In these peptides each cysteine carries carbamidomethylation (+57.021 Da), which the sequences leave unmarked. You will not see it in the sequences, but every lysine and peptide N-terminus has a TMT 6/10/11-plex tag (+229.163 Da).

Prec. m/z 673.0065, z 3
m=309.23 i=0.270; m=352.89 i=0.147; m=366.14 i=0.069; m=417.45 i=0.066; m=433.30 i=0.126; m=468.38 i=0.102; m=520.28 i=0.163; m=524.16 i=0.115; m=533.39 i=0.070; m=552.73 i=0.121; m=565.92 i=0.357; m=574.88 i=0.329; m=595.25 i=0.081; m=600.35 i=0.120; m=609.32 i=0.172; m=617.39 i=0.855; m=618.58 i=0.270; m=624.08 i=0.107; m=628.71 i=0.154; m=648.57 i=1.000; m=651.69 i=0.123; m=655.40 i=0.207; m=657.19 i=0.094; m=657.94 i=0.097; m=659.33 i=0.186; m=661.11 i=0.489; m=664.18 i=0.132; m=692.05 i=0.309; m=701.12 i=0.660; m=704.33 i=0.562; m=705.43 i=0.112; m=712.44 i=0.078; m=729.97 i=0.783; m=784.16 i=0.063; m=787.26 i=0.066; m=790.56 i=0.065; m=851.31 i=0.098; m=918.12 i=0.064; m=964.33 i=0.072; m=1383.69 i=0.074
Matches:
#1 GYSFS[Phospho]LTTFSPSGK - 60%
#2 GYSFSLT[Phospho]TFSPSGK - 30%
#3 GYSFSLTT[Phospho]FSPSGK - 5%
Positional isomers that this scan does not fully resolve.
Protein: Proteasome subunit alpha type-2 (PSMA2, P25787)
Position in protein: 5-18
Protein's organism: Homo sapiens
Measured neutral mass: 2015.998 Da
Peak identities (best match): b9-H2O++ (648.57), y4+ (617.39), b10++ (701.12), y5+ (704.33), b8-H2O++ or y9-H2O++ (574.88), y11-H3PO4++ or b10-H2O++ (692.05), y4+ iso1 (618.58), y4++ (309.23), y3+ (520.28), y5++ (352.89), y2+ (433.30), b10-H3PO4++ (651.69), y4-NH3+ (600.35), b7-H2O++ (524.16), y5+ iso1 (705.43), b5+ or y6+ (851.31), b9++ (657.19), b6+ (964.33), b7++ (533.39)

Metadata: The biological source of the sample is Homo sapiens. Conditions of this sample: strain: HEK293T; material: cells; extract: phosphopeptide enrichment (Fe-NTA); fraction: 1. Proteins were cut into peptides with trypsin. Fragmentation: CID; instrument: Orbitrap Fusion Lumos. Fragment tolerance: 0.5 m/z.